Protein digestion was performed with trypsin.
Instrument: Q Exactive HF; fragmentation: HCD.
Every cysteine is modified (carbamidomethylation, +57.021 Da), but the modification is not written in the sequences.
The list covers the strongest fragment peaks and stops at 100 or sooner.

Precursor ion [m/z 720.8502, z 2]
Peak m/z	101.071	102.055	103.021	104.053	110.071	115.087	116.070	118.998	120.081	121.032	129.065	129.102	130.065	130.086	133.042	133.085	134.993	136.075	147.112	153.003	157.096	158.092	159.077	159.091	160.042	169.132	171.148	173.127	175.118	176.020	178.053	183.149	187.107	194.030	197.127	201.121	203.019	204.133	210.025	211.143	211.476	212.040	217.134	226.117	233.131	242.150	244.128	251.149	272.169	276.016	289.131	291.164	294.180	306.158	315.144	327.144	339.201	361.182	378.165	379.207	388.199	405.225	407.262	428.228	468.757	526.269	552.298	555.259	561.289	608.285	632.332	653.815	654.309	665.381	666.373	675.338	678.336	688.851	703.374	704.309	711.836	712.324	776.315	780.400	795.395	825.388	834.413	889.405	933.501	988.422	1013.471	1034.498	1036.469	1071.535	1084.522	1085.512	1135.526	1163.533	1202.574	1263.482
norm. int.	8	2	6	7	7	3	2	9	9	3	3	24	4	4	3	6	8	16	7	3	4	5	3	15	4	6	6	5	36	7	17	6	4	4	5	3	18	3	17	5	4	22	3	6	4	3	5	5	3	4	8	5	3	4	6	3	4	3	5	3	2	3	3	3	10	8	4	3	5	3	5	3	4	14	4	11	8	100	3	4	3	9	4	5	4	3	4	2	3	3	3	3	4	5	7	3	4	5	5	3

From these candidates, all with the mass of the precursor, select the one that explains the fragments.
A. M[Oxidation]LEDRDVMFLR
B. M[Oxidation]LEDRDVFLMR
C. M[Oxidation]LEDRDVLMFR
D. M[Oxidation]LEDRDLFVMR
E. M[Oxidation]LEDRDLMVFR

(D)

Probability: 0.99
Peak identities:
mz,ion
102.06,E immonium
104.05,M immonium
120.08,F immonium
158.09,y1-NH3
175.12,y1
197.13,b2-CH4SO
233.13,a2
289.13,y2-NH3
306.16,y2
388.20,y3-NH3
405.23,y3
468.76,y7++
526.27,y8++
552.30,y4
665.38,y5
688.85,precursor-CH4SO++
711.84,precursor-H2O++
712.32,b6-CH4SO
776.32,b6
780.40,y6
889.41,b7
1034.50,y8-NH3
1036.47,b8
1135.53,b9
1163.53,y9-NH3